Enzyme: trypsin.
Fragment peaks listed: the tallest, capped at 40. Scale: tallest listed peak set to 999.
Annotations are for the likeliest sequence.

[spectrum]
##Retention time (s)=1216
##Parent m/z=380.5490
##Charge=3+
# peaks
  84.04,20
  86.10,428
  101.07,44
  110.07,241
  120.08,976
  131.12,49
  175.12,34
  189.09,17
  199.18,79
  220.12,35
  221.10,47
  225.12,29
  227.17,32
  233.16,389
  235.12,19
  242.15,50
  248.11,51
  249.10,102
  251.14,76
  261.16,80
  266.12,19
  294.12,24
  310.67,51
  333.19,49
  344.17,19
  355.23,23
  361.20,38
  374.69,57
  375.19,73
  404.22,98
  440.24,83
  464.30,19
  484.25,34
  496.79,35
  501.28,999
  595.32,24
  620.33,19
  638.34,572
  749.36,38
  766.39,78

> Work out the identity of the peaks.
  175.12 y1
  333.19 y3
  404.22 y4
  501.28 y5
  251.14 y5++
  638.34 y6
  766.39 y7
  440.24 y8++
  496.79 y9++
  261.16 b2
  484.25 y5-NH3
  620.33 y6-H2O
  310.67 y6-H2O++
  749.36 y7-NH3
  374.69 y7-H2O++
  375.19 y7-NH3++
  233.16 a2
  199.18 int LI-CO
  227.17 int LI
  235.12 int HP
  242.15 int IQ
  266.12 int QH
  355.23 int LIQ
  84.04 imm(Q-NH3)
  86.10 imm(L/I)
  101.07 imm(Q)
  110.07 imm(H)
  120.08 imm(F)

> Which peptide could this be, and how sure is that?
FLIQHPATGR
Reliability: 99%

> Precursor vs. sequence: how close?
Theoretical m/z = 380.5489, thus error = +0.4 ppm.